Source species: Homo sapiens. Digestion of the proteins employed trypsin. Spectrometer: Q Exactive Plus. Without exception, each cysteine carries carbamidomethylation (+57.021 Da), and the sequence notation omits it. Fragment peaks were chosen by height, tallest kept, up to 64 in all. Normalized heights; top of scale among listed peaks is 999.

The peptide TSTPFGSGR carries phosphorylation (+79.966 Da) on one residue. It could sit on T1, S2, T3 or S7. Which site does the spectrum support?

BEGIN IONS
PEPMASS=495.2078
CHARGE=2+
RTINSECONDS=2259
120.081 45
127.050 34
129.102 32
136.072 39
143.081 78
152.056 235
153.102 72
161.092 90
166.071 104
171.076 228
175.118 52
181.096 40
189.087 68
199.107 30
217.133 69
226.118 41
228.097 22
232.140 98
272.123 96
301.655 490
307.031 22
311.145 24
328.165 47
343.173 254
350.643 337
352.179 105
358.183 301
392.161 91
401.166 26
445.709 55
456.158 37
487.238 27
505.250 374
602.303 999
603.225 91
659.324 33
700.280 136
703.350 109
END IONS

When tested against y6++ at 350.643, y5 at 603.225 and y6 at 700.280, the placement at S7 holds and the placement at T3 does not. Ion(s) y6++ at 350.643, y5 at 603.225 and y6 at 700.280: match for S7, no match for S2. A modification at S7 accounts for y6++ at 350.643, y5 at 603.225 and y6 at 700.280, whereas one at T1 does not. S7 is the modified position, so the peptide reads TSTPFGS[+79.9663]GR.

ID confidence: near certain, 99%
Fragment annotation: 120.081 -> Imm-F, 161.092 -> a2, 171.076 -> b2-H2O, 175.118 -> y1, 181.096 -> int(TP-H2O), 189.087 -> b2, 199.107 -> int(TP), 232.140 -> y2, 272.123 -> b3-H2O, 301.655 -> y6-H3PO4++, 350.643 -> y6++, 352.179 -> y7-H3PO4++, 358.183 -> y4-H3PO4, 392.161 -> y7-H2O++, 401.166 -> y7++, 456.158 -> y4, 505.250 -> y5-H3PO4, 602.303 -> y6-H3PO4, 603.225 -> y5, 700.280 -> y6, 703.350 -> y7-H3PO4